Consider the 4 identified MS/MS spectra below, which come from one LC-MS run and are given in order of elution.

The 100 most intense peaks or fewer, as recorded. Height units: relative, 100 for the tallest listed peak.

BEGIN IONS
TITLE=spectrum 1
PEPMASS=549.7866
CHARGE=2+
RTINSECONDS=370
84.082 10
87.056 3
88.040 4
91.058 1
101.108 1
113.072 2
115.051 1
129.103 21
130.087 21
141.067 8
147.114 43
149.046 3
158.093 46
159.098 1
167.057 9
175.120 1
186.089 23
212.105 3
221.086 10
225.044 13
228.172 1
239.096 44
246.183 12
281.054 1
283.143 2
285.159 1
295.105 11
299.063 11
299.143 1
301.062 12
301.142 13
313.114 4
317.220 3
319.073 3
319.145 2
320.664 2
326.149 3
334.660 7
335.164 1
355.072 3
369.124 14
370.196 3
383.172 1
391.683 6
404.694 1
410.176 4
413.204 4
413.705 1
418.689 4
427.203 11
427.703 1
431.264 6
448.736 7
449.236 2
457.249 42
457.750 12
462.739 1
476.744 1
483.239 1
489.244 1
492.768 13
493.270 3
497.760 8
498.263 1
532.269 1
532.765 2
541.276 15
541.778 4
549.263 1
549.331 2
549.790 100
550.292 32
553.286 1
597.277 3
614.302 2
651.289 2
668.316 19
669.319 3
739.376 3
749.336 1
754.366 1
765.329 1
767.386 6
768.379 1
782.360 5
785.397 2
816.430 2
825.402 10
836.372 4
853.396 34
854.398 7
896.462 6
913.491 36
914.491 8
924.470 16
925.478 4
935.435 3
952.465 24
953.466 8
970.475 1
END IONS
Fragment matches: 147.114 y1 +K | 246.183 y2 +V | 317.220 y3 +A | 431.264 y4 +N | 816.430 y7 +NRD | 913.491 y8 +P | 457.249 y8 2+ | 492.768 y9 2+ +A | 186.089 b2 +NA | 283.143 b3 +P | 553.286 b5 +NR | 668.316 b6 +D | 334.660 b6 2+ | 782.360 b7 +N | 391.683 b7 2+ | 853.396 b8 +A | 427.203 b8 2+ | 952.465 b9 +V | 129.103 y1-H2O | 130.087 y1-NH3 | 228.172 y2-H2O | 896.462 y8-NH3 | 448.736 y8-NH3 2+ | 651.289 b6-NH3 | 326.149 b6-NH3 2+ | 765.329 b7-NH3 | 383.172 b7-NH3 2+ | 836.372 b8-NH3 | 418.689 b8-NH3 2+ | 935.435 b9-NH3 | 87.056 a1 | 158.093 a2 | 754.366 a7 | 825.402 a8 | 924.470 a9 | 541.276 prec-NH3 2+ | 549.790 prec 2+ | 212.105 internal-PN | 285.159 internal-NAV | 597.277 internal-PNRDN | 84.082 imm(K-NH3) | 88.040 imm(D) | 101.108 imm(K) | 159.098 a2 iso1 | 335.164 b6 2+ iso1 | 427.703 b8 2+ iso1 | 449.236 y8-NH3 2+ iso1 | 457.750 y8 2+ iso1 | 493.270 y9 2+ iso1 | 541.778 prec-NH3 2+ iso1 | 550.292 prec 2+ iso1 | 669.319 b6 iso1 | 854.398 b8 iso1 | 914.491 y8 iso1 | 925.478 a9 iso1 | 953.466 b9 iso1
Possible peptides:
  NAPNRDNAVK	99%
Measured neutral mass: 1097.559 Da
Residues whose order the peaks leave open: N4-R5

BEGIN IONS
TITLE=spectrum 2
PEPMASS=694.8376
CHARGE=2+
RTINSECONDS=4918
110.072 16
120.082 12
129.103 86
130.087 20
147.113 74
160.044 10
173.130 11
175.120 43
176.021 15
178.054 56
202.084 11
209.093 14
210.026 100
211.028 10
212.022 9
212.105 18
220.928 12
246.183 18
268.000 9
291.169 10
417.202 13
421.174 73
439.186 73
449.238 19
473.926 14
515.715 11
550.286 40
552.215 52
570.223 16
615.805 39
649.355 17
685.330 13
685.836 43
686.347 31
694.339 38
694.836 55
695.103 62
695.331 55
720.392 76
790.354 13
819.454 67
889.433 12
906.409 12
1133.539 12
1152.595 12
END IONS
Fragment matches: 147.113 y1 +K | 291.169 y3 +SG | 449.238 y5 +GT | 550.286 y6 +T | 649.355 y7 +V | 720.392 y8 +A | 819.454 y9 +V | 209.093 b2 +(pyro)-QP | 439.186 b4 +ET | 570.223 b5 +M | 129.103 y1-H2O | 130.087 y1-NH3 | 421.174 b4-H2O | 552.215 b5-H2O | 685.836 prec-H2O 2+
Possible peptides:
  (pyro)-QPETMVAVTGTSGK	99%
Measured neutral mass: 1387.661 Da
Residues whose order the peaks leave open: Q1-P2, E3-T4, G10-T11, S12-G13

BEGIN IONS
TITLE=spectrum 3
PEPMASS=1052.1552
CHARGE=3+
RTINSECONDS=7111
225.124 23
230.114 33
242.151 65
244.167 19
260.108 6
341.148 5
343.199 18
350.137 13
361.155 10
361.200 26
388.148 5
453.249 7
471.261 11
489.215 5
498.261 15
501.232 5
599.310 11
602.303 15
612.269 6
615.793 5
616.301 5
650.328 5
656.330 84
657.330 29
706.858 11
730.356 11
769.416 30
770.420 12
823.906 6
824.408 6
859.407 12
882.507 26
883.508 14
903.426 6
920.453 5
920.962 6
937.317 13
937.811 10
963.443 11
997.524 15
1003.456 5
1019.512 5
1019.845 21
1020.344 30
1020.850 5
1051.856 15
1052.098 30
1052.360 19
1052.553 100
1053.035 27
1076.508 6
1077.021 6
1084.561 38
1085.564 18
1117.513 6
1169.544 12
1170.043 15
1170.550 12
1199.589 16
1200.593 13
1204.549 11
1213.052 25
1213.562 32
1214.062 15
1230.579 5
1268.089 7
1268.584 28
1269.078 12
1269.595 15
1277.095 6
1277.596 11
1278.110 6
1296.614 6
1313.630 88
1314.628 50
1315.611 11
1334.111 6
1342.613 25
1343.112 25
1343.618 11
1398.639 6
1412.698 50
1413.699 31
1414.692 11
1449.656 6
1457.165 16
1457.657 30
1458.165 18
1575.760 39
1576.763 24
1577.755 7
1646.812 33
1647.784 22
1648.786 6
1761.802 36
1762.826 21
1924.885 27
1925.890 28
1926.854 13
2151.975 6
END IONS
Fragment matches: 361.200 y2 +WR | 498.261 y3 +H | 599.310 y4 +T | 656.330 y5 +G | 769.416 y6 +I | 882.507 y7 +L | 997.524 y8 +D | 1084.561 y9 +S | 1199.589 y10 +D | 1313.630 y11 +N | 1412.698 y12 +V | 706.858 y12 2+ | 1575.760 y13 +Y | 1646.812 y14 +A | 823.906 y14 2+ | 1761.802 y15 +D | 1924.885 y16 +Y | 1076.508 y18 2+ +NI | 1169.544 y20 2+ +GE | 1213.052 y21 2+ +S | 1277.095 y22 2+ +Q | 1342.613 y23 2+ +M | 1457.165 y25 2+ +TQ | 242.151 b2 +LQ | 343.199 b3 +T | 471.261 b4 +Q | 602.303 b5 +M | 730.356 b6 +Q | 1003.456 b9 +SGE | 1117.513 b10 +N | 1230.579 b11 +I | 1296.614 y11-NH3 | 1204.549 y21-NH3 2+ | 1268.089 y22-H2O 2+ | 1268.584 y22-NH3 2+ | 1334.111 y23-NH3 2+ | 225.124 b2-NH3 | 453.249 b4-H2O | 230.114 internal-QT | 260.108 internal-QM | 350.137 internal-YDA | 361.155 internal-TQM | 388.148 internal-SGEN | 489.215 internal-QTQM | 657.330 y5 iso1 | 770.420 y6 iso1 | 824.408 y14 2+ iso1 | 883.508 y7 iso1 | 1085.564 y9 iso1 | 1170.043 y20 2+ iso1 | 1170.550 y20 2+ iso2 | 1200.593 y10 iso1 | 1213.562 y21 2+ iso1 | 1214.062 y21 2+ iso2 | 1269.078 y22-NH3 2+ iso1 | 1277.596 y22 2+ iso1 | 1314.628 y11 iso1 | 1343.112 y23 2+ iso1 | 1343.618 y23 2+ iso2 | 1413.699 y12 iso1 | 1414.692 y12 iso2 | 1457.657 y25 2+ iso1 | 1458.165 y25 2+ iso2 | 1576.763 y13 iso1 | 1577.755 y13 iso2 | 1925.890 y16 iso1
Possible peptides:
  LQTQMQSGENIYDAYVNDSDLIGTHWR	99%
Measured neutral mass: 3153.444 Da
Residues whose order the peaks leave open: L1-Q2, G8-E9, W26-R27

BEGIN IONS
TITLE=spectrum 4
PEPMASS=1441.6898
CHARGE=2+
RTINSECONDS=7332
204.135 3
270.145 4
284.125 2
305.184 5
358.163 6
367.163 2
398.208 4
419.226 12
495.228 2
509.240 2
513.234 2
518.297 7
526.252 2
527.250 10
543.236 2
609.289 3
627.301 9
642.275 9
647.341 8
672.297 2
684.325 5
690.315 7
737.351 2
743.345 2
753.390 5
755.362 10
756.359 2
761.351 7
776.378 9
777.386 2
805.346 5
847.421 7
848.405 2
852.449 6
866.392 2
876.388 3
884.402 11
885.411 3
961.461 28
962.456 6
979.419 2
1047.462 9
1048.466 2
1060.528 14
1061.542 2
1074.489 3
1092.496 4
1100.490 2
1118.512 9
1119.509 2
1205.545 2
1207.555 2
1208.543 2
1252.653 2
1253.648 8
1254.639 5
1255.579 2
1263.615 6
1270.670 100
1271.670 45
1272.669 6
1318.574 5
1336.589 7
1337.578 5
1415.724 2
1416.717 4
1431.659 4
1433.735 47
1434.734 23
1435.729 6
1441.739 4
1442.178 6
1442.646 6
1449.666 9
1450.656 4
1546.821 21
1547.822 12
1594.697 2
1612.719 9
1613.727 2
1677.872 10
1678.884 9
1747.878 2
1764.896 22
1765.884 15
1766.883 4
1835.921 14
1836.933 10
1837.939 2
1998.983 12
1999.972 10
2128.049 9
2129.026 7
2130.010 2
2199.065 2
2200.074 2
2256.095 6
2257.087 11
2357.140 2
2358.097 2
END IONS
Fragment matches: 204.135 y2 +GK | 305.184 y3 +T | 419.226 y4 +N | 518.297 y5 +V | 647.341 y6 +E | 776.378 y7 +E | 847.421 y8 +A | 961.461 y9 +N | 1060.528 y10 +V | 1270.670 y12 +PI | 1433.735 y13 +Y | 1546.821 y14 +L | 1677.872 y15 +M | 1764.896 y16 +S | 1835.921 y17 +A | 1998.983 y18 +Y | 2128.049 y19 +E | 2199.065 y20 +A | 2256.095 y21 +G | 2357.140 y22 +T | 358.163 b3 +LED | 526.252 b5 +PA | 627.301 b6 +T | 684.325 b7 +G | 755.362 b8 +A | 884.402 b9 +E | 1047.462 b10 +Y | 1118.512 b11 +A | 1205.545 b12 +S | 1336.589 b13 +M | 1449.666 b14 +L | 1612.719 b15 +Y | 1252.653 y12-H2O | 1253.648 y12-NH3 | 1415.724 y13-H2O | 1416.717 y13-NH3 | 1747.878 y16-NH3 | 609.289 b6-H2O | 737.351 b8-H2O | 866.392 b9-H2O | 1100.490 b11-H2O | 1318.574 b13-H2O | 1431.659 b14-H2O | 1594.697 b15-H2O | 270.145 internal-PAT | 284.125 internal-DPA | 398.208 internal-PATGA | 495.228 internal-SMLY | 527.250 internal-PATGAE | 756.359 b8 iso1 | 777.386 y7 iso1 | 885.411 b9 iso1 | 962.456 y9 iso1 | 1048.466 b10 iso1 | 1119.509 b11 iso1 | 1271.670 y12 iso1 | 1272.669 y12 iso2 | 1434.734 y13 iso1 | 1435.729 y13 iso2 | 1547.822 y14 iso1 | 1613.727 b15 iso1 | 1678.884 y15 iso1 | 1765.884 y16 iso1 | 1766.883 y16 iso2 | 1836.933 y17 iso1 | 1837.939 y17 iso2 | 1999.972 y18 iso1 | 2200.074 y20 iso1 | 2257.087 y21 iso1
Possible peptides:
  LEDPATGAEYASMLYPIVNAEEVNTGK	99%
Measured neutral mass: 2881.365 Da
Residues whose order the peaks leave open: L1-D3, P4-A5, P16-I17, G26-K27

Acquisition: The enzyme used for digestion was trypsin. Source instrument: Q Exactive.